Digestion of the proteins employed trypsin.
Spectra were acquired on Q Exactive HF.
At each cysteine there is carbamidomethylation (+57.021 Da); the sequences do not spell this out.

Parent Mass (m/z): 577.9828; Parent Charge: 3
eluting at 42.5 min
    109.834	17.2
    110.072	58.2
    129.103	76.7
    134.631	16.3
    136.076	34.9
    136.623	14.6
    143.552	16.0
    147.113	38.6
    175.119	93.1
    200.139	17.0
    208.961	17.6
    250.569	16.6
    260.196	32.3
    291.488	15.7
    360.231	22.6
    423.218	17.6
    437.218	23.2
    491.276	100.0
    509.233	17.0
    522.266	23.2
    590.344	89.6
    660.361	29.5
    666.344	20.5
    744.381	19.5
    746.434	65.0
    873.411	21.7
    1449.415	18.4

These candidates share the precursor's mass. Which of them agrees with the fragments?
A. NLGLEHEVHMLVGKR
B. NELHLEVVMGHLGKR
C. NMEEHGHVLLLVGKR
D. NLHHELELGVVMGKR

Choice D, NLHHELELGVVMGKR. A count of matched b and y ions gives 2 for A, 2 for B, 2 for C and 9 for D.

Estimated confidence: secure, 99%
Labelled peaks: imm(H) 110.072 | y1 175.119 | a2 200.139 | y3 360.231 | b7++ 437.218 | y4 491.276 | int(HELE) 509.233 | b9++ 522.266 | y5 590.344 | b6 744.381 | y7 746.434 | b7 873.411